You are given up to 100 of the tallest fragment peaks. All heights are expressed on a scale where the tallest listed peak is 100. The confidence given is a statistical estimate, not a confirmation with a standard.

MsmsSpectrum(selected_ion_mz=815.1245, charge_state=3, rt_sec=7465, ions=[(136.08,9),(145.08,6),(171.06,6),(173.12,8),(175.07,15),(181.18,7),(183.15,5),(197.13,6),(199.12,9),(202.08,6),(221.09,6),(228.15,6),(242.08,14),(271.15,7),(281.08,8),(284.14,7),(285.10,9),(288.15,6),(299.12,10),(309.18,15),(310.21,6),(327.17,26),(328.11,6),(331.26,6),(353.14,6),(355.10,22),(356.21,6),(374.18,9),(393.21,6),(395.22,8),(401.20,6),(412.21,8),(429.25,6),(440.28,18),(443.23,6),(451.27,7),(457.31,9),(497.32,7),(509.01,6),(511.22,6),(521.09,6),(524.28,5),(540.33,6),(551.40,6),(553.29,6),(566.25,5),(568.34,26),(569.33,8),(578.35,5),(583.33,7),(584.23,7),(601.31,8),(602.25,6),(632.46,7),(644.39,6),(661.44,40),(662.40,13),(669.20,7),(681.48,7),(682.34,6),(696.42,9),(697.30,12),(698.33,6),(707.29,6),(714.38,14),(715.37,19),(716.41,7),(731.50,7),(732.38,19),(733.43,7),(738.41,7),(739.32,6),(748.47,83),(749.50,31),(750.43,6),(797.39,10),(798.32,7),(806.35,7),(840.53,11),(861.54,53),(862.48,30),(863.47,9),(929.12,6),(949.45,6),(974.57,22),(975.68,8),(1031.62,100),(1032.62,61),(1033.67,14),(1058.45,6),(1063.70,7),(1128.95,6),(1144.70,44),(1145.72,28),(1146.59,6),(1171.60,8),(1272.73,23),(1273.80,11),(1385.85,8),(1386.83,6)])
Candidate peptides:
* TANSSTGLPTQLQLGLLSPLYLR: 99%
Precursor mass error: +1.4 ppm
Cleavages seen: 14 of 22
Species: Solanum lycopersicum
Observed mass: 2442.352 Da
Annotation: 175.07 y1, 288.15 y2, 451.27 y3, 661.44 y5, 331.26 y5²⁺, 748.47 y6, 861.54 y7, 974.57 y8, 1031.62 y9, 1144.70 y10, 1272.73 y11, 1385.85 y12, 173.12 b2, 374.18 b4, 732.38 b8, 1058.45 b11, 1171.60 b12, 271.15 y2-NH3, 644.39 y5-NH3, 443.23 b5-H2O, 601.31 b7-H2O, 714.38 b8-H2O, 715.37 b8-NH3, 145.08 a2, 136.08 imm. Y, 662.40 y5+i, 716.41 b8-NH3+i, 733.43 b8+i, 749.50 y6+i, 862.48 y7+i, 975.68 y8+i, 1032.62 y9+i, 1145.72 y10+i, 1273.80 y11+i, 1386.83 y12+i

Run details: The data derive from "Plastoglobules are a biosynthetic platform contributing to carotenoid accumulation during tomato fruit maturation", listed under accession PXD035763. The sample comes from Solanum lycopersicum. Plastoglobules isolated by sucrose gradient flotation, acetone precipitated, miST digestion with LysC/trypsin, SCX cleanup, nanoLC-MS/MS on Orbitrap Exploris 480. Recorded for this sample: strain: Micro-Tom; material: fruit plastoglobules. Proteins were proteolysed with trypsin. Analysis was carried out on Orbitrap Exploris 480. Fragment m/z values are accurate only to about 0.5.